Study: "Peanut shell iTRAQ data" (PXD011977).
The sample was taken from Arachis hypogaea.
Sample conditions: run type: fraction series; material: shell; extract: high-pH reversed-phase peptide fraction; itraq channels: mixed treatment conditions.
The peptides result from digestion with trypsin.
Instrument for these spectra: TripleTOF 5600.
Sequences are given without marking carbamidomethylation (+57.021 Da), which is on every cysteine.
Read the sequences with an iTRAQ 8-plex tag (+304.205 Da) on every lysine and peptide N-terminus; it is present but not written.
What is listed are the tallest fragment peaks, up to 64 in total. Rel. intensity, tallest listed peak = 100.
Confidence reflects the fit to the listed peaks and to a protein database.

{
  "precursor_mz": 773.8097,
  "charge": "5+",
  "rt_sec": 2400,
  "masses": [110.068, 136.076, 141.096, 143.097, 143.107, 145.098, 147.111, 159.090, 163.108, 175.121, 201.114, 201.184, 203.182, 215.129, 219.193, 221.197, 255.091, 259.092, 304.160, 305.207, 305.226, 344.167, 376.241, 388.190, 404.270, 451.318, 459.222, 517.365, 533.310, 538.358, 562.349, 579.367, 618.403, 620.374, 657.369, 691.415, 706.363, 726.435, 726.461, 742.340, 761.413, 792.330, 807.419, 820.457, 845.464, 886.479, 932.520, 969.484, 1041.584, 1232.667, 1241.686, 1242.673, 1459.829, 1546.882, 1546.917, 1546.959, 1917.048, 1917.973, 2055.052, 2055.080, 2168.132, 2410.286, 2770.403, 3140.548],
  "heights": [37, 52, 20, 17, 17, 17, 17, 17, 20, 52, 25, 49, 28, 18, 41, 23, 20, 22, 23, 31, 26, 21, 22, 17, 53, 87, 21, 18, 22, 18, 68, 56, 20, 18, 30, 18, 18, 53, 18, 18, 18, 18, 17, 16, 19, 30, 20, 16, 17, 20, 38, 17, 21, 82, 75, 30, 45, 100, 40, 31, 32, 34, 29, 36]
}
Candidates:
  VITVTGTRPDDETIDHLIETGNSEQIFQK (0.90)
Formula: C154[13C]14H274N44[15N]2O57
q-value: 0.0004
Precursor neutral mass: 3864.012 Da
Order taken from the database: V1-I2, V4-D11, E12-T13, I14-D15, I18-E19, T20-I26
Fragment matches:
451.318  y1
517.365  b2
562.349  y2-17
579.367  y2
618.403  b3
726.435  y3
845.464  b13^2+
1459.829  b11
1917.973  b15
2055.080  b16
2168.132  b17
2410.286  b19